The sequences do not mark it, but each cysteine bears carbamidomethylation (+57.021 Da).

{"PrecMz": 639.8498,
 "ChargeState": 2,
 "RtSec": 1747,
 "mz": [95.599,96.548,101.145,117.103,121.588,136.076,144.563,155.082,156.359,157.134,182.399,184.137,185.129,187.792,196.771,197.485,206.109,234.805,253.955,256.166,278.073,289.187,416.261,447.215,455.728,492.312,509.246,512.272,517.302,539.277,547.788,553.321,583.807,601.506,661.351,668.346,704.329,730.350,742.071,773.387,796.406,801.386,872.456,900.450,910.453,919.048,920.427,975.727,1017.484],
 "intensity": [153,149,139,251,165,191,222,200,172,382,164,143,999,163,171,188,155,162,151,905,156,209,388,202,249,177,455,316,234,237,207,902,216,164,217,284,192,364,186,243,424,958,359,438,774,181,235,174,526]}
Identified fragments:
m/z 157.134: a2
m/z 185.129: b2
m/z 256.166: b3
m/z 416.261: y4
m/z 447.215: y8-NH3 2+
m/z 455.728: y8 2+
m/z 512.272: y9 2+
m/z 539.277: y10-NH3 2+
m/z 547.788: y10 2+
m/z 553.321: y5
m/z 668.346: y6
m/z 796.406: y7
m/z 910.453: y8
Putative IDs:
* IAALNQDHGLAR (99%)
Modified residues: none; Molecular formula: C54H91N19O17; Explained intensity: 42%; Cleavages seen: 7 of 11; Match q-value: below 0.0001; Measured neutral mass: 1277.685 Da; Residues the ladder does not order: I1-A2, G9-R12

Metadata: Sample origin: Dicentrarchus labrax. Sample conditions: material: liver; time: 85 days of feeding. The proteins underwent trypsin digestion. What were the spectra measured on? Q Exactive.